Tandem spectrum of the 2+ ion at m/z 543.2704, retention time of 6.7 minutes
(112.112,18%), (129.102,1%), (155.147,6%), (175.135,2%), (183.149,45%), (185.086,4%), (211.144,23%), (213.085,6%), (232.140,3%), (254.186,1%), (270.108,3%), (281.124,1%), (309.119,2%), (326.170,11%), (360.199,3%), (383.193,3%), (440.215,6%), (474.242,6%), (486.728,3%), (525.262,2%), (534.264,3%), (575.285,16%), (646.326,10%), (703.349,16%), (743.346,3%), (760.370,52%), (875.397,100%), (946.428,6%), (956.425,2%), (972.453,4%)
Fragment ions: 232.140: y(2)+ | 360.199: y(3)+ | 474.242: y(4)+ | 575.285: y(5)+ | 646.326: y(6)+ | 703.349: y(7)+ | 760.370: y(8)+ | 875.397: y(9)+ | 946.428: y(10)+ | 211.144: b(2)+ | 326.170: b(3)+ | 383.193: b(4)+ | 440.215: b(5)+ | 743.346: y(8)-NH3+ | 112.112: a(1)+ | 183.149: a(2)+ | 534.264: prec-H2O++
Proposed peptides:
1. [+26.0157]-LADGGATNQGR 0.70
Observed mass: 1084.526 Da

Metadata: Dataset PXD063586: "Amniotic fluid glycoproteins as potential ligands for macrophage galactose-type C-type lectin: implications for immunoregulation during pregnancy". The material is from Homo sapiens. Experimental condition: material: amniotic fluid. Cleaved with trypsin. Mass spectrometer: Orbitrap Exploris 480.